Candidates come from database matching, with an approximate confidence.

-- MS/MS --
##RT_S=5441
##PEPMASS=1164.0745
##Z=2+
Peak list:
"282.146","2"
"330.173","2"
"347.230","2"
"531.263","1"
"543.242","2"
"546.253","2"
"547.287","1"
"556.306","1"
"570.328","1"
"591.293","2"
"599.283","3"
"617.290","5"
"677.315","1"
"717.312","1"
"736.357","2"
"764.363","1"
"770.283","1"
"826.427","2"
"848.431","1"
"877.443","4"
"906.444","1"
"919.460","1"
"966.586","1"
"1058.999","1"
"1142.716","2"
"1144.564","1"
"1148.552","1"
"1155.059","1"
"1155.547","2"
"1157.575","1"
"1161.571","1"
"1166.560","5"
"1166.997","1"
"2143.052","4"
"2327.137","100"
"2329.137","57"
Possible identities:
* SPPYTAFLGNLPYDVTEDSIK	0.99
Mods: none
Calculated mass: 2326.1369 Da
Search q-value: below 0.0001
Protein's organism: Bos taurus
Precursor neutral mass: 2326.134 Da
Ion assignments:
2327.14 → prec+
1166.56 → y_10+
617.29 → b_6+
2143.05 → y_19+
877.44 → b_8+
599.28 → b_6-H2O+
347.23 → y_3+
1155.55 → prec-NH3++
591.29 → y_5+
546.25 → b_5+
282.15 → b_3+
1161.57 → b_11+
1148.55 → y_10-H2O+
906.44 → y_8+
1155.06 → prec-H2O++
764.36 → b_7+
1144.56 → b_11-NH3+

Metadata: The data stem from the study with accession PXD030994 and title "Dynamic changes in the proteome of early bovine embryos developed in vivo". Sample source (organism): Bos taurus. The digest was prepared with trypsin. Instrument for these spectra: timsTOF Pro.